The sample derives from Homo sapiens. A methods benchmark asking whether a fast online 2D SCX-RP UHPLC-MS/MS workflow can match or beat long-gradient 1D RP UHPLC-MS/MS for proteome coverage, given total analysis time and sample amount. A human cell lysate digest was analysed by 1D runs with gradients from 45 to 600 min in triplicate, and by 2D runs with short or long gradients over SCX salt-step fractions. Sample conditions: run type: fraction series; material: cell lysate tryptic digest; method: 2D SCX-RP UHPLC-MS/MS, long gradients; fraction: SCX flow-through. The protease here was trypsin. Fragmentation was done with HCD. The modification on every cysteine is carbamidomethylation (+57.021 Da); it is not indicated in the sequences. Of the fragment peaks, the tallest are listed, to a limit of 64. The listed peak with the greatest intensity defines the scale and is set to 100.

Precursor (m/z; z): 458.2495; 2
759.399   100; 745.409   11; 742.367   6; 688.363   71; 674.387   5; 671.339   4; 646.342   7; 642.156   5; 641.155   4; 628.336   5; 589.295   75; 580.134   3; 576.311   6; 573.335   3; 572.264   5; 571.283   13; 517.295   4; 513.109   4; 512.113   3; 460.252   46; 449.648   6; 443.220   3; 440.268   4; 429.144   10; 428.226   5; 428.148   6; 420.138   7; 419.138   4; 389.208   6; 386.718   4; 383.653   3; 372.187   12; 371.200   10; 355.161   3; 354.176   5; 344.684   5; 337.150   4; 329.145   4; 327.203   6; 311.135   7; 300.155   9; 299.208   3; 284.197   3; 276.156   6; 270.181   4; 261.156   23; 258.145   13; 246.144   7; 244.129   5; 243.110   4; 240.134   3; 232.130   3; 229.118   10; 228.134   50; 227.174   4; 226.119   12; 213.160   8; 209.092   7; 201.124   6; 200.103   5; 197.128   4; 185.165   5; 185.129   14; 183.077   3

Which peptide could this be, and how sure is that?
[+43.0058]-IAVEAQNK (almost certain)

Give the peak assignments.
AQ internal	200.103
VE-CO internal	201.124
b2+	228.134
VE internal	229.118
QN internal	243.110
y2-NH3+	244.129
y2+	261.156
a3+	299.208
AVE internal	300.155
EAQ-H2O internal	311.135
b3+	327.203
EAQ internal	329.145
y6++	344.684
y7-H2O++	371.200
y3-NH3+	372.187
y4-NH3+	443.220
y4+	460.252
y5-H2O+	571.283
y5-NH3+	572.264
y5+	589.295
y6-NH3+	671.339
y6+	688.363
y7-NH3+	742.367
y7+	759.399